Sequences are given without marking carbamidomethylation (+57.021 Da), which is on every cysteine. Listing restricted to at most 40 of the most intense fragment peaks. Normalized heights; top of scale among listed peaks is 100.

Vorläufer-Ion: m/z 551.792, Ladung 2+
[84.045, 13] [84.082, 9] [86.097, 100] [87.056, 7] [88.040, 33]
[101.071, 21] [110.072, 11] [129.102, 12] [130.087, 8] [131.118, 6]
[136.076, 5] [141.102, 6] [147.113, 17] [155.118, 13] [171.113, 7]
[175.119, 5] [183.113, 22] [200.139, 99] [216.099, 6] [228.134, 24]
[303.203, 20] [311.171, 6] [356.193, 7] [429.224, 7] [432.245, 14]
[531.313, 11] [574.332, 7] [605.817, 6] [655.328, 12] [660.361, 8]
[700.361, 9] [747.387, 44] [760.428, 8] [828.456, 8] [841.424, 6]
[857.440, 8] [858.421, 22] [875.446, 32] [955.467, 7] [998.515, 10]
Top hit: NLQSEVEGVK - near certain
Chemical formula: C46H79N13O18 | Share of listed intensity explained: 72% | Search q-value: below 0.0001 | Source protein: Vesicle-associated membrane protein 8 (Vamp8, O70404) | Residues: 15-24 | Protein's organism: Mus musculus | Residues whose order the peaks leave open: N1-L2, G8-V9
Annotation:
86.10,imm. L/I
200.14,a2+
747.39,y7+
875.45,y8+
228.13,b2+
858.42,y8-NH3+
101.07,imm. Q
303.20,y3+
147.11,y1+
432.25,y4+
84.05,imm. E-H2O
129.10,y1-H2O+
531.31,y5+
84.08,imm. K-NH3
130.09,y1-NH3+
857.44,y8-H2O+
660.36,y6+
356.19,b3+
429.22,y8-H2O++
87.06,a1+
216.10,int(QS)

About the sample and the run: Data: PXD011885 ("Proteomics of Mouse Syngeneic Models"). The material is from Mus musculus. Experimental condition: strain: LLCsr; tumor type: lung cancer; extract: membrane-enriched fraction. The protease used was trypsin. Spectra were acquired by HCD fragmentation; the instrument was Q Exactive.